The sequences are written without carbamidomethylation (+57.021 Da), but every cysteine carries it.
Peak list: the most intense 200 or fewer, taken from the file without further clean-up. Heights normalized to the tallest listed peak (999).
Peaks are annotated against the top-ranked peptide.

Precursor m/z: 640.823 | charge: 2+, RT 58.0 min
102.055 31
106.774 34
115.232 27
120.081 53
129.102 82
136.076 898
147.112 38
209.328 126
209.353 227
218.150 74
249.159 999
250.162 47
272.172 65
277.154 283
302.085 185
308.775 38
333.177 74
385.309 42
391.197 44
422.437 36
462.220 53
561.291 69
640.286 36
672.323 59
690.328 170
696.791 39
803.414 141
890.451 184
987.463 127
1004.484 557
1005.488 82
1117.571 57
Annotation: 147.112 [y1+] | 218.150 [y2+] | 333.177 [y3+] | 462.220 [y4+] | 561.291 [y5+] | 690.328 [y6+] | 803.414 [y7+] | 890.451 [y8+] | 1004.484 [y9+] | 1117.571 [y10+] | 277.154 [b2+] | 391.197 [b3+] | 129.102 [y1-H2O+] | 672.323 [y6-H2O+] | 987.463 [y9-NH3+] | 249.159 [a2+] | 102.055 [immonium E] | 136.076 [immonium Y] | 250.162 [a2+ isotope] | 1005.488 [y9+ isotope]
Proposed sequence: YLNSLEVEDAK
Certainty: 99%
Formula: C56H89N13O21
Intensity explained: 82%
Bond coverage: 10 of 10
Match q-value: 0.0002
Residues the ladder does not order: none

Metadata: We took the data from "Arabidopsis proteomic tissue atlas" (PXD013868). Taxonomy: Arabidopsis thaliana. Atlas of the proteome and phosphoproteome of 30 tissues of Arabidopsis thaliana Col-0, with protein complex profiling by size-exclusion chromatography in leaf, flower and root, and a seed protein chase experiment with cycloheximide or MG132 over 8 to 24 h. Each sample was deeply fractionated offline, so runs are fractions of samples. Conditions of this sample: strain: Columbia-0; genotype: wild type. Protein digestion was performed with trypsin. Fragmentation was carried out by HCD, with Q Exactive HF as the instrument.